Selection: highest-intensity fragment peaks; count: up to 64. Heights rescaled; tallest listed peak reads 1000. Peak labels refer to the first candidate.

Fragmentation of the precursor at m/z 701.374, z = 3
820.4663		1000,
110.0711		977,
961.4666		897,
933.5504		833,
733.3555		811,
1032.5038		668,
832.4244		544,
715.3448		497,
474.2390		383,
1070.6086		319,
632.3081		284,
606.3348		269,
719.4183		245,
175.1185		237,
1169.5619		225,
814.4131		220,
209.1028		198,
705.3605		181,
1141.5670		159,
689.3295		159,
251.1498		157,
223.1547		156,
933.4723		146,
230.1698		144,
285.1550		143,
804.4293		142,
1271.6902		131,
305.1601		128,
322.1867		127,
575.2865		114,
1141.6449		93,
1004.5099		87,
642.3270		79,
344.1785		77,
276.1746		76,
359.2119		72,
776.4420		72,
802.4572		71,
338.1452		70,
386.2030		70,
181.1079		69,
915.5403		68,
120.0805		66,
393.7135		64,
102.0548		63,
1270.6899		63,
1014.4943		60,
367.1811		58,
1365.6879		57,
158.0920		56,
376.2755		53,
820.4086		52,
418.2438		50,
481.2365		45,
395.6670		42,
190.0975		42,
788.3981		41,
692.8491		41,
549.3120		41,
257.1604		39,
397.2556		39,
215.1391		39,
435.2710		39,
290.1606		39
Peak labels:
* 175.1185 = y1
* 322.1867 = y2
* 435.2710 = y3
* 549.3120 = y4
* 606.3348 = y5
* 719.4183 = y6
* 820.4663 = y7
* 933.5504 = y8
* 1070.6086 = y9
* 1141.6449 = y10
* 1270.6899 = y11
* 359.2119 = b1
* 474.2390 = b2
* 575.2865 = b3
* 632.3081 = b4
* 733.3555 = b5
* 832.4244 = b6
* 961.4666 = b7
* 1032.5038 = b8
* 1169.5619 = b9
* 158.0920 = y1-NH3
* 305.1601 = y2-NH3
* 418.2438 = y3-NH3
* 802.4572 = y7-H2O
* 915.5403 = y8-H2O
* 715.3448 = b5-H2O
* 814.4131 = b6-H2O
* 1014.4943 = b8-H2O
* 1365.6879 = b11-H2O
* 705.3605 = a5
* 804.4293 = a6
* 933.4723 = a7
* 1004.5099 = a8
* 1141.5670 = a9
* 181.1079 = int. AH-CO
* 209.1028 = int. AH
* 215.1391 = int. LT
* 223.1547 = int. HL-CO
* 251.1498 = int. HL
* 285.1550 = int. LGN
* 338.1452 = int. EAH
* 386.2030 = int. TLGN
* 102.0548 = imm E
* 110.0711 = imm H
* 120.0805 = imm F
* 230.1698 = cleaved tag
Top candidate: [+229.1629]-EDTGTVEAHLTLGNLFR (confidence 99%)
Modified residues: a TMT 6/10/11-plex tag on the N-terminus
Calculated mass: 2101.1007 Da
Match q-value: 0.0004
Order not fixed by the main ion series: none

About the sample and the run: Digested with trypsin. MS instrument: Orbitrap Fusion Lumos.